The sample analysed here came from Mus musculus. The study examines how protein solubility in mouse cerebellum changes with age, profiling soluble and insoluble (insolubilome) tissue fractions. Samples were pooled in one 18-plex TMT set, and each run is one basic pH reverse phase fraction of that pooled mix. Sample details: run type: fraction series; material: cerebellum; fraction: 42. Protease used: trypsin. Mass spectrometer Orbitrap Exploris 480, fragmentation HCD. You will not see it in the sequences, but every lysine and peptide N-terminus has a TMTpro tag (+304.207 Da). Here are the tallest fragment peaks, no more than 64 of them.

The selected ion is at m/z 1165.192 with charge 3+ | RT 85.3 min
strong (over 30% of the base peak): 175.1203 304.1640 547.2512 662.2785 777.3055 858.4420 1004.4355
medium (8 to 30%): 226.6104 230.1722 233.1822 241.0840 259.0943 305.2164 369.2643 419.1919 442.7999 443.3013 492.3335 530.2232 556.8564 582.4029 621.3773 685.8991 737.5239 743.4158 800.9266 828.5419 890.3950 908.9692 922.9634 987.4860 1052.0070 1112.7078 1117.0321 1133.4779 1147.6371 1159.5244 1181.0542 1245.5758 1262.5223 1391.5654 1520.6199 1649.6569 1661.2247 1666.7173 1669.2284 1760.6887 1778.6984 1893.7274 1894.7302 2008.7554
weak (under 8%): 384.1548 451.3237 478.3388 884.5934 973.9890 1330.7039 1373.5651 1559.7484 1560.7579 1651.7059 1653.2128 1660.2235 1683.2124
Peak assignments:
y1+ +R: 175.1203
y2+ +E: 304.1640
y3+ +D: 419.1919
y4+ +Q: 547.2512
y5+ +D: 662.2785
y6+ +D: 777.3055
y7+ +L: 890.3950
y8+ +N: 1004.4355
y9+ +E: 1133.4779
y10+ +E: 1262.5223
y11+ +E: 1391.5654
y12+ +E: 1520.6199
y13+ +E: 1649.6569
y14+ +E: 1778.6984
y15+ +D: 1893.7274
y16+ +D: 2008.7554
b1+ +K: 737.5239
b1++: 369.2643
b2+ +F: 884.5934
b2++: 442.7999
b3++ +V: 492.3335
b4+ +E: 1112.7078
b4++: 556.8564
b5++ +E: 621.3773
b6++ +E: 685.8991
b7++ +D: 743.4158
b8++ +D: 800.9266
b9++ +D: 858.4420
b10++ +E: 922.9634
b11++ +E: 987.4860
b12++ +E: 1052.0070
b14++ +EE: 1181.0542
b15++ +E: 1245.5758
b22++: 1660.2235
y4-NH3+: 530.2232
y11-H2O+: 1373.5651
y14-H2O+: 1760.6887
b22-NH3++: 1651.7059
p-NH3+++: 1159.5244
int. EE-H2O: 241.0840
int. EE: 259.0943
intact tag: 305.2164
b2++ isotope: 443.3013
y15+ isotope: 1894.7302
Possible peptides:
#1 KFVEEEDDDEEEEEENLDDQDER, probability 99%
Formula: C131[13C]14H219N31[15N]4O64 | Explained intensity: 83% | Bond coverage: 22 of 22 | Protein match: Transcription elongation factor SPT6 (Supt6h, Q62383) | Species: Mus musculus | Neutral mass: 3492.554 Da